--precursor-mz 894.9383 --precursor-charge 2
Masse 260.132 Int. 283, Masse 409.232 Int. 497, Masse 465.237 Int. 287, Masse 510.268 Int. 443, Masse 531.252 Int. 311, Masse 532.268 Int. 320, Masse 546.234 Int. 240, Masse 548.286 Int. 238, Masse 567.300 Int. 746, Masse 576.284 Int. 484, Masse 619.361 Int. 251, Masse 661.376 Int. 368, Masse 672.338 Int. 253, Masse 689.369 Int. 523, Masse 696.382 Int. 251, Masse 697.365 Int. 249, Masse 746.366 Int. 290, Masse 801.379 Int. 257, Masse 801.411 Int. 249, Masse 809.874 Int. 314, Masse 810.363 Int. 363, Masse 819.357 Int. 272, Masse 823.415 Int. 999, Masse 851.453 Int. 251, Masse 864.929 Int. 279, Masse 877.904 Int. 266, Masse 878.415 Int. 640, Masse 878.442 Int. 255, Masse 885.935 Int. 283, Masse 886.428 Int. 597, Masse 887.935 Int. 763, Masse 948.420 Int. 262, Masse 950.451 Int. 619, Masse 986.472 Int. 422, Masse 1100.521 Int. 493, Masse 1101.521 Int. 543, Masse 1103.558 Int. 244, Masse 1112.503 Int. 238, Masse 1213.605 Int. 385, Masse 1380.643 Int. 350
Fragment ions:
y3 +PHR: 409.232
y4 +T: 510.268
y5 +G: 567.300
y7 +QQ: 823.415
y8 +Y: 986.472
y9 +N: 1100.521
y10 +I: 1213.605
y13 2+ +QNY: 809.874
b5: 576.284
b6 +I: 689.369
b12: 1380.643
y13-NH3 2+: 801.379
b6-NH3: 672.338
a5: 548.286
prec-H2O 2+: 885.935
prec-NH3 2+: 886.428
y9 M+1: 1101.521
Leading candidate: VAQNYINYQQGTPHR, confident, 99%
Modified residues: none; Formula: C78H117N25O24; Monoisotopic mass: 1787.8703 Da; Mass error: -4.6 ppm; Intensity explained: 51%; Bonds covered: 8 of 14; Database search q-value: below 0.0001; Organism: Homo sapiens; Residues whose order the peaks leave open: V1-A2, Q3-Y5, P13-R15

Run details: Organism of origin: Homo sapiens. Sample conditions: material: esophagogastric junction tissue. Protease: trypsin. Source instrument: autoflex.